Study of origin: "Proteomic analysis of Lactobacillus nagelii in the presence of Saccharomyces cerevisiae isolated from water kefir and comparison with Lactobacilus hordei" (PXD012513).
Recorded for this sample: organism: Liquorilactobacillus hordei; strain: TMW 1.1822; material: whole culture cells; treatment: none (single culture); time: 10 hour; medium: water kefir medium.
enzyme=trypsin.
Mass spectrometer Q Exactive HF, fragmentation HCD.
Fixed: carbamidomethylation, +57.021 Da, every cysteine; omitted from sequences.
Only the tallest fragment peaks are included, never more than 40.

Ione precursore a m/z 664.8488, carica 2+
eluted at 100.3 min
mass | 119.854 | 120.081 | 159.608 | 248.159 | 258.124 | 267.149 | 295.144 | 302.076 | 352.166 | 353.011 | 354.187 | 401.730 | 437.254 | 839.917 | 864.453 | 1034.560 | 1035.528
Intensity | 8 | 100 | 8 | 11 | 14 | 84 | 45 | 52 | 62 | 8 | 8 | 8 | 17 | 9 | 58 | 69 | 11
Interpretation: FFGIGESMLVTK
Estimated probability: 0.90
Mods: none | Elemental formula: C62H97N13O17S | Precursor error: -1.2 ppm | Share of listed intensity explained: 75% | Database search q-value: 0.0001 | Species: Liquorilactobacillus hordei | Neutral mass: 1327.683 Da | Order not fixed by the main ion series: G5-V10, T11-K12
Annotation:
imm F	120.08
y2+	248.16
a2+	267.15
b2+	295.14
b3+	352.17
y8+	864.45
y10+	1034.56